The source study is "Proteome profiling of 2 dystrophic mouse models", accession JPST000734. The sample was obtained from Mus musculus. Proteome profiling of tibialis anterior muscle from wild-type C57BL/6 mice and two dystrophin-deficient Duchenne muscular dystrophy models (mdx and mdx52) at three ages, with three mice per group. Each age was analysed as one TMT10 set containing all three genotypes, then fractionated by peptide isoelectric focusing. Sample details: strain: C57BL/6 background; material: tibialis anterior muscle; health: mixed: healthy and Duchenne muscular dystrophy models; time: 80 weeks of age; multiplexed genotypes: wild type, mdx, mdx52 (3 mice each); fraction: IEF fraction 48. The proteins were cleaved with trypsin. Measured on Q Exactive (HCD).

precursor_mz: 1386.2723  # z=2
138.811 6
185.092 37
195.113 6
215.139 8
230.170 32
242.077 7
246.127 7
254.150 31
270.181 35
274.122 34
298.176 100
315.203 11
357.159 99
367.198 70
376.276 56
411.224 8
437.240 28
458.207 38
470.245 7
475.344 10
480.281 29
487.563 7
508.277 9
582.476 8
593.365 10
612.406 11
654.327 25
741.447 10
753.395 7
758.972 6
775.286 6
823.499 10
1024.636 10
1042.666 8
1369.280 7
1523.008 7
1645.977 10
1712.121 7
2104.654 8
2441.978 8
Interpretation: [Acetyl]-AALC[Carbamidomethyl]LTVNAGNPPLEALLAVEHVK[TMT6plex]
How sure: good
Other possibilities: -
PTMs: acetylation on the N-terminus, carbamidomethylation on C4 and a TMT 6/10/11-plex tag on K24
Monoisotopic mass: 2770.5254 Da
Intensity explained: 57%
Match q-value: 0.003
Precursor neutral mass: 2770.530 Da
Order not fixed by the main ion series: A1-A2, L5-L17, L18-V20
Identified fragments:
m/z 185.092: b2
m/z 195.113: PP internal
m/z 215.139: LT internal
m/z 230.170: intact tag
m/z 246.127: LC[Carbamidomethyl]-CO internal
m/z 270.181: a3
m/z 274.122: LC[Carbamidomethyl] internal
m/z 298.176: b3
m/z 376.276: y1
m/z 411.224: PLEA internal
m/z 437.240: PPLE internal
m/z 458.207: b4
m/z 475.344: y2
m/z 508.277: PPLEA internal
m/z 612.406: y3
m/z 654.327: b6-H2O
m/z 741.447: y4
m/z 753.395: b7-H2O
m/z 1024.636: y7